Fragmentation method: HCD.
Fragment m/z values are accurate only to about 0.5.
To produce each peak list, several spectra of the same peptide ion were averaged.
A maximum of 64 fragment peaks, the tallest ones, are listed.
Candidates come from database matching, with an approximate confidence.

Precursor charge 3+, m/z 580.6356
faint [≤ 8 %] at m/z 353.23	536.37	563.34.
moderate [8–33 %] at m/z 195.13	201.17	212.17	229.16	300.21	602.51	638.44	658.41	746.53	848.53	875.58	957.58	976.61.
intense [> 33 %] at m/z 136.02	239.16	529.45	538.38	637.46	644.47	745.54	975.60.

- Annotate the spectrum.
  529.45 = y4, 644.47 = y5 +D, 745.54 = y6 +T, 975.60 = y8 +TE, 239.16 = b2 +TH, 538.38 = b5 +LGE, 637.46 = b6 +V, 957.58 = y8-18, 848.53 = b8-18, 638.44 = b6 13C, 746.53 = y6 13C, 976.61 = y8 13C

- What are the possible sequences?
  - THLGEVQTETDLQIR	99%

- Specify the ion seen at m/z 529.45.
  mz=529.45; ion=y4; description=the last 4 residues (LQIR), charge 1+

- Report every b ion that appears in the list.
  b2, b5 and b6.

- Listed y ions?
  y4, y5, y6 and y8.